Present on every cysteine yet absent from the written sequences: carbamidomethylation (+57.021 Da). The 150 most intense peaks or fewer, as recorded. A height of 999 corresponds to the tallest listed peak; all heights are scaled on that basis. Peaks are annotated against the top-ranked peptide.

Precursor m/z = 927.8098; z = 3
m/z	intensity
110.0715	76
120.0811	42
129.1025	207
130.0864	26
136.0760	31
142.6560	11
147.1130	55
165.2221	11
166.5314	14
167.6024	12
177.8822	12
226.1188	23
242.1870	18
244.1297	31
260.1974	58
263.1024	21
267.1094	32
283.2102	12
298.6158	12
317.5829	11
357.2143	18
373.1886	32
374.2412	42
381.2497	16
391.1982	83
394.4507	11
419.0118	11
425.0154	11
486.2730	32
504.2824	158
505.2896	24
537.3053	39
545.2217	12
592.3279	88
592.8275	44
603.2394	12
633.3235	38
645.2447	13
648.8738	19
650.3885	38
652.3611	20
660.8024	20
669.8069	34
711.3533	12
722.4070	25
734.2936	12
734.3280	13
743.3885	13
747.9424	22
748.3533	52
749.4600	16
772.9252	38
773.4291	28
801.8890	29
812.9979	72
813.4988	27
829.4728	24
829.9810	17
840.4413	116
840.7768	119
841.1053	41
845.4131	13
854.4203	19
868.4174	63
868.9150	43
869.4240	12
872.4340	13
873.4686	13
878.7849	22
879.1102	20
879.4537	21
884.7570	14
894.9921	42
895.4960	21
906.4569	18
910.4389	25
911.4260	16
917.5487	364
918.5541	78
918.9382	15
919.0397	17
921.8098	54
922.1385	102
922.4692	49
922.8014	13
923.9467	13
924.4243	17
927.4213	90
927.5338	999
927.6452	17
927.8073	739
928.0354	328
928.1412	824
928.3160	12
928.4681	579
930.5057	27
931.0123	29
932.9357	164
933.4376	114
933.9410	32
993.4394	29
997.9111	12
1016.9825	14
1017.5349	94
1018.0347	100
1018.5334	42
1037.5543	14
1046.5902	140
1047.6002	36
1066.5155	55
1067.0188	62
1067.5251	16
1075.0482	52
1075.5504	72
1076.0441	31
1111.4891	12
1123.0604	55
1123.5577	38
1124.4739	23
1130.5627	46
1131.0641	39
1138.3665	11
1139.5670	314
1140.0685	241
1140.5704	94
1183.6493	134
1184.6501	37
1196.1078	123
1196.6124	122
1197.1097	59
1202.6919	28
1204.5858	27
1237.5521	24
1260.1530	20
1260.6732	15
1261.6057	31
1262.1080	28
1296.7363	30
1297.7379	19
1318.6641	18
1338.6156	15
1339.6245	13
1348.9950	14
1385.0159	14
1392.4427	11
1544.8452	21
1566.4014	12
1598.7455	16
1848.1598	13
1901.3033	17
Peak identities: y1 +K at 147.1130, y2 +L at 260.1974, y3 +N at 374.2412, y4 +Y at 537.3053, y5 +L at 650.3885, y6 +V at 749.4600, y8 +PA at 917.5487, y9 +E at 1046.5902, y10 +H at 1183.6493, y10 2+ at 592.3279, y11 +L at 1296.7363, y11 2+ at 648.8738, y12 2+ +F at 722.4070, y13 +T at 1544.8452, y13 2+ at 772.9252, y14 2+ +L at 829.4728, y15 2+ +M at 894.9921, y16 2+ +A at 930.5057, b8 at 993.4394, b9 +M at 1124.4739, b10 +L at 1237.5521, b11 +T at 1338.6156, b11 2+ at 669.8069, b13 +FL at 1598.7455, b14 2+ +H at 868.4174, b15 2+ +E at 932.9357, b17 2+ +PA at 1016.9825, b18 2+ +V at 1066.5155, b19 2+ +L at 1123.0604, b20 2+ +Y at 1204.5858, b21 2+ +N at 1261.6057, y1-H2O at 129.1025, y1-NH3 at 130.0864, y2-H2O at 242.1870, y3-NH3 at 357.2143, b11-H2O 2+ at 660.8024, b12-H2O 2+ at 734.3280, b15-NH3 2+ at 924.4243, precursor-H2O 3+ at 921.8098, precursor-NH3 3+ at 922.1385, precursor 3+ at 927.8073, internal-DK at 244.1297, internal-HE at 267.1094, internal-PAVL at 381.2497, internal-LYN at 391.1982, internal-LYNL at 504.2824, immonium H at 110.0715, immonium F at 120.0811, immonium Y at 136.0760, internal-LYNL M+1 at 505.2896, y10 2+ M+1 at 592.8275, y13 2+ M+1 at 773.4291, y14 2+ M+1 at 829.9810, b14 2+ M+1 at 868.9150, b14 2+ M+2 at 869.4240, y15 2+ M+1 at 895.4960, y8 M+1 at 918.5541, precursor-NH3 3+ M+1 at 922.4692, precursor-NH3 3+ M+2 at 922.8014, precursor 3+ M+1 at 928.1412, precursor 3+ M+2 at 928.4681, y16 2+ M+1 at 931.0123, b15 2+ M+1 at 933.4376, b15 2+ M+2 at 933.9410, y9 M+1 at 1047.6002, b18 2+ M+1 at 1067.0188, b18 2+ M+2 at 1067.5251, b19 2+ M+1 at 1123.5577, y10 M+1 at 1184.6501, b21 2+ M+1 at 1262.1080, y11 M+1 at 1297.7379, b11 M+1 at 1339.6245
Leading candidate: [+43.0058]-FDKIEDMAMLTFLHEPAVLYNLK - secure, 99%
Calculated mass: 2780.3917 Da | Cleavages seen: 15 of 22 | Protein's organism: Homo sapiens | Residues the ladder does not order: F1-M7, P16-A17

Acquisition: Sample origin: Homo sapiens. The sample: clinical group: histologically normal; time: adult; material: heart; extract: SDS-PAGE gel protein fractionation; method: gel fractionation, LTQ Orbitrap Velos; fraction: 18. The proteins were cleaved with trypsin. Fragmentation | HCD.